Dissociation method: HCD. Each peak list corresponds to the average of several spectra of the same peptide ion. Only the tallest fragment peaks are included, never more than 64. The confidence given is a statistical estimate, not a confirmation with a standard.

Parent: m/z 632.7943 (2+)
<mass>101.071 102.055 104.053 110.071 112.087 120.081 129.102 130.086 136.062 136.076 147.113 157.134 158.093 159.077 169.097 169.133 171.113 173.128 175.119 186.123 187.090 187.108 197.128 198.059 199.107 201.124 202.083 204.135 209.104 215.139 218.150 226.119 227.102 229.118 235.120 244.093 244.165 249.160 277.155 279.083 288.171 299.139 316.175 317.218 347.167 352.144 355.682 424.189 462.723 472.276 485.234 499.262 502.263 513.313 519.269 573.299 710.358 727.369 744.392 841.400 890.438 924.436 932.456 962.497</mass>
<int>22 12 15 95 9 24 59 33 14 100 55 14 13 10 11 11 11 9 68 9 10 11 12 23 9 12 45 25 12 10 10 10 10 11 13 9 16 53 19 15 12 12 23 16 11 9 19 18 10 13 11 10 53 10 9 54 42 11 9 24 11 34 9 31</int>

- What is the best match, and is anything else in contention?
  YIM[Oxidation]MHAPTER - 99%

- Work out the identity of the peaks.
  136.076: imm(Y), 110.071: imm(H), 175.119: y1, 573.299: y5, 249.160: a2, 502.263: y4, 710.358: y6, 924.436: y8-CH4SO, 841.400: y7, 277.155: b2, 355.682: y6++, 424.189: b3, 279.083: internal M[Oxidation]M, 104.053: imm(M), 158.093: y1-NH3, 209.104: internal HA, 102.055: imm(E), 485.234: y4-NH3, 347.167: y6-NH3++, 171.113: internal PT-CO, 169.097: internal AP, 112.087: imm(R-NH3), 199.107: internal PT